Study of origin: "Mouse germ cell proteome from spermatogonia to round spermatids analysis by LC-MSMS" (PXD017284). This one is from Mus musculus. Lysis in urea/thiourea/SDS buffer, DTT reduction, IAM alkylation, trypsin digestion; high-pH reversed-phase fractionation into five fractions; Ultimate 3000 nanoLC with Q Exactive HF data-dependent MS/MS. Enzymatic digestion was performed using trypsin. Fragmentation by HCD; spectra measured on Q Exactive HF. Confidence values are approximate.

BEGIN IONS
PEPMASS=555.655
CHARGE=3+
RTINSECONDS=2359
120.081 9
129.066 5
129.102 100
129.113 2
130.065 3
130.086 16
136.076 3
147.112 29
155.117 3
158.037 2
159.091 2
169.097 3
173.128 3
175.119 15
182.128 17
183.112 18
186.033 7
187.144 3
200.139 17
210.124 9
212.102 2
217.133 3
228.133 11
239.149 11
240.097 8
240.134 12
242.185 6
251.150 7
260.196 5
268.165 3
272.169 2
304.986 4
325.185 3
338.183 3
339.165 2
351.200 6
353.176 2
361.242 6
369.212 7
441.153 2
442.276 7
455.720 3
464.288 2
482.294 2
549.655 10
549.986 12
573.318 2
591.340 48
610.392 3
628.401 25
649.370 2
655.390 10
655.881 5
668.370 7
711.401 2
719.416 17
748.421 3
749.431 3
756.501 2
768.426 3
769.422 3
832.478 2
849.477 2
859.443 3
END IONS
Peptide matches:
- QVQKPFLRPELGPR 99%
Bonds covered: 7 of 13; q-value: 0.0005; Residues the ladder does not order: Q1-V2, P5-R8, P9-E10, L11-G12
Fragment assignments: 175.119 [y1], 272.169 [y2], 442.276 [y4], 668.370 [y6], 591.340 [y10++], 655.390 [y11++], 719.416 [y12++], 228.133 [b2], 210.124 [b2-H2O], 338.183 [b3-H2O], 339.165 [b3-NH3], 200.139 [a2], 549.655 [p-H2O+++], 549.986 [p-NH3+++], 268.165 [internal-LGP], 120.081 [imm. F], 129.113 [imm. R]